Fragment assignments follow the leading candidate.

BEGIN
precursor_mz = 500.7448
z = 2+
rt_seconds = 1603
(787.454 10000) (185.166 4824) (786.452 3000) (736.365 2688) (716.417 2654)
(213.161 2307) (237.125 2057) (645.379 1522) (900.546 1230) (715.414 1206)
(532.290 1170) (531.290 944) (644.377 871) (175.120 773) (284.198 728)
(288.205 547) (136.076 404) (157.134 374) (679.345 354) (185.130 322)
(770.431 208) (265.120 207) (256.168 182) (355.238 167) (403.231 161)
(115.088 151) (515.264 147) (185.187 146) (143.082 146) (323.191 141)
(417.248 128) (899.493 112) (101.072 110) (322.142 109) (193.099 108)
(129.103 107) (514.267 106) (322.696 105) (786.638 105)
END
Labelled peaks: {"736.365": "y6", "237.125": "a2", "175.120": "y1", "136.076": "immonium Y", "679.345": "y5", "265.120": "b2", "403.231": "y3", "322.142": "b3", "514.267": "y4-H2O"}
Candidates: {"TYGFELDR": 0.98}
Chemical formula: C45H65N11O15 | Monoisotopic mass: 999.4662 Da | Share of listed intensity explained: 17% | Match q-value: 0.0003 | Protein: GTPase (C3Y92_02515, A0A4P6HY05) | Observed mass: 999.475 Da
Further peaks fit a co-eluting peptide: VLAALNEIR (2+), giving b2 213.161, b3 284.198, y2 288.205, b4 355.238, y3 417.248, y4 531.290, y5 644.377, y6 715.414, y7 786.452

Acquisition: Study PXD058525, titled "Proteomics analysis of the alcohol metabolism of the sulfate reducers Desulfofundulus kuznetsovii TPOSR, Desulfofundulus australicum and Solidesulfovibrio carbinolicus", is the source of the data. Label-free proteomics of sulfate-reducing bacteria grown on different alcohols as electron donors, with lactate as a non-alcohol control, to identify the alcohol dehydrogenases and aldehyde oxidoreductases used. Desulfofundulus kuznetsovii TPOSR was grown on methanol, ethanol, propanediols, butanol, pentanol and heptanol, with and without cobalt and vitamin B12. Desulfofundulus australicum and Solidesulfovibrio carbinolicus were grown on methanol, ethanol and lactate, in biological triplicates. Sample details: material: cells; genotype: wild type; treatment: electron donor: methanol; dose: 20 mM; medium: sulfate basal medium with cobalt and vitamin B12; time: mid-exponential phase. Protease used: trypsin. How were the spectra acquired? On Orbitrap Exploris 480, using HCD.